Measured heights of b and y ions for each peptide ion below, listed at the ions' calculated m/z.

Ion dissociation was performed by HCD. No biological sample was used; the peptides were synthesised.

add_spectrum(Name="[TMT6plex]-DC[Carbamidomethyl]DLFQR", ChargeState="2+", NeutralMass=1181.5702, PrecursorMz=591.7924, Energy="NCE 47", ms2=[
    (175.1190, 39, "y1"),
    (303.1775, 6, "y2"),
    (345.1971, 15, "b1"),
    (450.2459, 4, "y3"),
    (505.2278, 10, "b2"),
    (563.3300, 26, "y4"),
    (620.2548, 100, "b3"),
    (678.3569, 2, "y5"),
    (733.3388, 15, "b4"),
    (838.3876, 10, "y6"),
    (880.4072, 3, "b5")
])

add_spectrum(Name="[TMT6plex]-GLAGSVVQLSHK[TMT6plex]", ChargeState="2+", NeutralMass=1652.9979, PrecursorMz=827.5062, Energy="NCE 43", ms2=[
    (287.1917, 62, "b1"),
    (376.2757, 98, "y1"),
    (400.2757, 66, "b2"),
    (471.3128, 37, "b3"),
    (513.3347, 58, "y2"),
    (528.3343, 37, "b4"),
    (600.3667, 50, "y3"),
    (615.3663, 100, "b5"),
    (713.4507, 25, "y4"),
    (714.4348, 85, "b6"),
    (813.5032, 57, "b7"),
    (841.5093, 13, "y5"),
    (940.5778, 17, "y6"),
    (941.5618, 59, "b8"),
    (1054.6458, 19, "b9")
])

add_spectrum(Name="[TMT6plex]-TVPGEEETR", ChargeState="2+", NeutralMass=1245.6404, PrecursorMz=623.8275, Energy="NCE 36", ms2=[
    (175.1190, 31, "y1"),
    (276.1666, 99, "y2"),
    (331.2179, 61, "b1"),
    (405.2092, 15, "y3"),
    (409.1880, 5, "y7^2"),
    (430.2863, 92, "b2"),
    (534.2518, 24, "y4"),
    (584.3605, 7, "b4"),
    (713.4031, 33, "b5"),
    (720.3159, 6, "y6"),
    (817.3687, 100, "y7"),
    (842.4457, 31, "b6"),
    (916.4371, 26, "y8"),
    (971.4883, 49, "b7"),
    (1072.5360, 14, "b8")
])

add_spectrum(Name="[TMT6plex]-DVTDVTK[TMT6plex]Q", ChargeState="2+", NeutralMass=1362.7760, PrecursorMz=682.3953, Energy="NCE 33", ms2=[
    (345.1971, 55, "b1"),
    (444.2656, 33, "b2"),
    (504.3343, 14, "y2"),
    (545.3132, 13, "b3"),
    (605.3820, 33, "y3"),
    (609.3607, 69, "b7^2"),
    (660.3402, 100, "b4"),
    (704.4504, 64, "y4"),
    (759.4086, 29, "b5"),
    (819.4774, 13, "y5"),
    (860.4563, 21, "b6"),
    (920.5250, 30, "y6"),
    (1019.5934, 17, "y7")
])

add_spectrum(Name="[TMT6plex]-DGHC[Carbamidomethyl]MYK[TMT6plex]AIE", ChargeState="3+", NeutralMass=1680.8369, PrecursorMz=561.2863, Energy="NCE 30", ms2=[
    (148.0604, 7, "y1"),
    (261.1445, 4, "y2"),
    (270.1424, 16, "b3^2"),
    (345.1971, 7, "b1"),
    (350.1577, 100, "b4^2"),
    (402.2186, 7, "b2"),
    (415.6780, 38, "b5^2"),
    (497.2096, 16, "b6^2"),
    (539.2775, 47, "b3"),
    (675.8386, 18, "b7^2"),
    (689.4395, 18, "y4"),
    (699.3082, 4, "b4"),
    (711.3571, 13, "b8^2"),
    (830.3486, 2, "b5"),
    (852.5028, 20, "y5"),
    (983.5433, 9, "y6"),
    (1143.5740, 4, "y7")
])

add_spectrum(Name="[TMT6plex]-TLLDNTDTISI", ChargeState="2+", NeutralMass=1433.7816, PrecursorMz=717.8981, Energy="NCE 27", ms2=[
    (132.1019, 10, "y1"),
    (219.1339, 98, "y2"),
    (331.2179, 2, "b1"),
    (332.2180, 12, "y3"),
    (557.3860, 27, "b3"),
    (672.4130, 27, "b4"),
    (786.4559, 37, "b5"),
    (887.5035, 23, "b6"),
    (1002.5305, 47, "b7"),
    (1103.5781, 100, "b8"),
    (1104.5782, 51, "y10"),
    (1216.6622, 47, "b9")
])